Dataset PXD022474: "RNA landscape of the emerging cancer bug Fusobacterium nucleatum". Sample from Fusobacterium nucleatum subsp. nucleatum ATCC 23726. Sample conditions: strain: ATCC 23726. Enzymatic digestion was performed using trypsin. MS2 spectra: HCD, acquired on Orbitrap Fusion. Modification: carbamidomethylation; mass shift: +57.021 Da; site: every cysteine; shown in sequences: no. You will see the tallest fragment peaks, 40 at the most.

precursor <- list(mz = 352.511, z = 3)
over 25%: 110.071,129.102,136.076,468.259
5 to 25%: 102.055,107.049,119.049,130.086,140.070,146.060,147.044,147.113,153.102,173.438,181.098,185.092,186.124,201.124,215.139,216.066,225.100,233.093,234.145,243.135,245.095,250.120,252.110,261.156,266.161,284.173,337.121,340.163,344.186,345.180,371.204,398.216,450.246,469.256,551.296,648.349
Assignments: imm E 102.055; imm H 110.071; y1-H2O+ 129.102; y1-NH3+ 130.086; y1+ 147.113; a2+ 215.139; b2+ 243.135; y2-H2O+ 266.161; y2+ 284.173; b3+ 344.186; y3+ 371.204; y4-H2O+ 450.246; y4+ 468.259; y5-CH4SO+ 551.296; y6-CH4SO+ 648.349
Candidate peptides:
1. LETPM(ox)PSHK (0.99)
Modifications: oxidation on M5
Monoisotopic mass: 1054.5117 Da
Intensity explained: 41%
Bond coverage: 6 of 8
From protein: Acetate kinase (ackA, Q8RED7)
Species: Fusobacterium nucleatum
Order taken from the database: L1-E2, P4-M5